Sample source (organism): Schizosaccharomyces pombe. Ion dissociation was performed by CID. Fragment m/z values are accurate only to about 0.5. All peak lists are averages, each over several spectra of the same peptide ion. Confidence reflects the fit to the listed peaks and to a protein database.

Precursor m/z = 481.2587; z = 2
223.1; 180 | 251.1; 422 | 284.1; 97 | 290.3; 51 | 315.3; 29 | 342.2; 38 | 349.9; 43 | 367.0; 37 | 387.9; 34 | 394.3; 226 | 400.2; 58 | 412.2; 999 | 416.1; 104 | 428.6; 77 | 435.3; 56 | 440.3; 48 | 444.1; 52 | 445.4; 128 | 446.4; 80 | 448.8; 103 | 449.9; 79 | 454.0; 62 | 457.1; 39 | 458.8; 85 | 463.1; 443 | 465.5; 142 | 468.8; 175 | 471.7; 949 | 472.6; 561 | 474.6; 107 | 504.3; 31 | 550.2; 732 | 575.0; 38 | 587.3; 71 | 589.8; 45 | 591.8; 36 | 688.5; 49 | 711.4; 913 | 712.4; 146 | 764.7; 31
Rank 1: HIPSDPPAK - firm
Molecular formula: C43H68N12O13; Explained intensity: 46%; Bond coverage: 4 of 8; Source protein: Uncharacterized helicase C17H9.02 (SPAC17H9.02, O13799); Location: 112-120; Taxon: Schizosaccharomyces pombe
Fragment matches: {"y4": 412.2, "y7": 711.4, "b5": 550.2, "b2": 251.1, "a2": 223.1, "y7 isotope": 712.4, "b4": 435.3, "y3": 315.3}